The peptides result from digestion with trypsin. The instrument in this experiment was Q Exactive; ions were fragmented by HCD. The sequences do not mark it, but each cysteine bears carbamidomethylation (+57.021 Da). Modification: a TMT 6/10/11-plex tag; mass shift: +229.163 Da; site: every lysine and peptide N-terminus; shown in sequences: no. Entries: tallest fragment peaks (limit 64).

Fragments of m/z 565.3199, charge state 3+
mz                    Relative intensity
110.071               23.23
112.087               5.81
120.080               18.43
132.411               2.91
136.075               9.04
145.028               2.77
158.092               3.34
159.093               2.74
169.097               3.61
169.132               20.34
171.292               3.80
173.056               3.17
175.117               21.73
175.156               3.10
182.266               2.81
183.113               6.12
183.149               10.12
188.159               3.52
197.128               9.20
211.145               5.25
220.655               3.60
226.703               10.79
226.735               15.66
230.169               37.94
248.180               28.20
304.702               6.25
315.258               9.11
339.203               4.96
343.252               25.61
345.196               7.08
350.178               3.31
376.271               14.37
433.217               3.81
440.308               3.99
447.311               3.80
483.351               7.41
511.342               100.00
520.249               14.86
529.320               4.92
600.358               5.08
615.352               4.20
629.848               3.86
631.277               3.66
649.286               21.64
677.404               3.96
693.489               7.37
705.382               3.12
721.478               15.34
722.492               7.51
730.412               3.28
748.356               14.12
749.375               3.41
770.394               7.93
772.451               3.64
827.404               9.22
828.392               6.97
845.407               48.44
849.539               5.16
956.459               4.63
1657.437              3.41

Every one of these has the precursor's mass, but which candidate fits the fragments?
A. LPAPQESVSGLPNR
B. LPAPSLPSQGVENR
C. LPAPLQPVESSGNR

Option: C; peptide: LPAPLQPVESSGNR.

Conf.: 90%
What each peak is:
| m/z | ion |
|---|---|
| 112.087 | immonium R-NH3 |
| 158.092 | y1-NH3 |
| 169.097 | int. PA |
| 169.132 | int. PV-CO |
| 175.117 | y1 |
| 183.149 | int. PL-CO |
| 197.128 | int. PV |
| 211.145 | int. PL |
| 230.169 | cleaved tag |
| 315.258 | a1 |
| 339.203 | int. PLQ |
| 343.252 | b1 |
| 433.217 | y4 |
| 440.308 | b2 |
| 483.351 | a3 |
| 511.342 | b3 |
| 520.249 | y5 |
| 631.277 | y6-H2O |
| 649.286 | y6 |
| 693.489 | a5 |
| 721.478 | b5 |
| 722.492 | b5 iso1 |
| 748.356 | y7 |
| 827.404 | y8-H2O |
| 828.392 | y8-NH3 |
| 845.407 | y8 |
| 849.539 | b6 |